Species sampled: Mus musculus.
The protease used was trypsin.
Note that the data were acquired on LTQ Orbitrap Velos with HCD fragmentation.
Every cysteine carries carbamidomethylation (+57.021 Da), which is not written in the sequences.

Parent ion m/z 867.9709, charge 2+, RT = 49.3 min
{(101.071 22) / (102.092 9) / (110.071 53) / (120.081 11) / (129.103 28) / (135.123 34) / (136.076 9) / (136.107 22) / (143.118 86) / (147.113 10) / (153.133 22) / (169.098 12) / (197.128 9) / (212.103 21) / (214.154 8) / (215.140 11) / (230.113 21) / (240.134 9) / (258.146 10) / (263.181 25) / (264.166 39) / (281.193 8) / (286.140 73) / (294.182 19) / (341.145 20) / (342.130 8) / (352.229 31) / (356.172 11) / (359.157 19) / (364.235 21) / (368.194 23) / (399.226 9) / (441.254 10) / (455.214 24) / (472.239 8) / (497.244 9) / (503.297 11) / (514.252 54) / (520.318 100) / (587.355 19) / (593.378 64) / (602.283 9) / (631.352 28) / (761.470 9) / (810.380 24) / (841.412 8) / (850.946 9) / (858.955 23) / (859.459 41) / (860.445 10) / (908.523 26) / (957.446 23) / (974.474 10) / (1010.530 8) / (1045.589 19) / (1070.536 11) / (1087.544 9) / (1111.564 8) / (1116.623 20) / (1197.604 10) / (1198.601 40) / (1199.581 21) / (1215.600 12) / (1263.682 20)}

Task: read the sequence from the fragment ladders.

Precursor (2+) at m/z 867.9709: neutral mass 1733.927 Da.

For the y series, read from the C-terminus and start from water plus a proton (19.018):
y1 153.133: +134.115 = K(+6.02)
y2 281.193: +128.060 = Q
y3 352.229: +71.036 = A
y5 520.318: +168.089 = a gap (could be A + P, in either order)
y7 761.470: +241.152 = a gap (could be L/I + Q, in either order)
y8 908.523: +147.053 = F
y9 1045.589: +137.066 = H
y10 1116.623: +71.034 = A
y11 1263.682: +147.059 = F
Last y ion to whole peptide (MH+): 471.25 = residues not identified by this step

b ions in order from the N-terminus, measured from a proton (1.007):
b2 230.113: +229.106 = a gap (could be Q + T, in either order)
b3 359.157: +129.044 = E
b4 472.239: +113.082 = L/I
b? 974.474: +502.235 = residues not identified by this step
b? 1087.544: +113.070 = L/I
b? 1215.600: +128.056 = Q

Result: (229.106 Da)ELFAHFLQ(168.089 Da)AQK(+6.02), incomplete where a mass is shown. I and L are not distinguished.

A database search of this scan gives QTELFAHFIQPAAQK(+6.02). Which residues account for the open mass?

The gap of 229.106 is QT, calculated 229.106.
The gap of 168.089 is PA, calculated 168.090.
The peptide's calculated mass is 1733.920 Da.

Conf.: near certain, 99%
Assignments: 153.133 is y1 | 281.193 is y2 | 352.229 is y3 | 520.318 is y5 | 761.470 is y7 | 908.523 is y8 | 1045.589 is y9 | 1116.623 is y10 | 1263.682 is y11 | 230.113 is b2 | 359.157 is b3 | 472.239 is b4 | 974.474 is b8 | 1087.544 is b9 | 1215.600 is b10 | 135.123 is y1-H2O | 136.107 is y1-NH3 | 263.181 is y2-H2O | 264.166 is y2-NH3 | 503.297 is y5-NH3 | 631.352 is y6-NH3 | 212.103 is b2-H2O | 341.145 is b3-H2O | 342.130 is b3-NH3 | 455.214 is b4-NH3 | 602.283 is b5-NH3 | 810.380 is b7-NH3 | 957.446 is b8-NH3 | 1070.536 is b9-NH3 | 1197.604 is b10-H2O | 1198.601 is b10-NH3 | 101.071 is a1 | 858.955 is prec-H2O^2+ | 859.459 is prec-NH3^2+ | 169.098 is int(PA) | 240.134 is int(PAA) | 356.172 is int(FAH) | 368.194 is int(QPAA) | 110.071 is H immonium | 120.081 is F immonium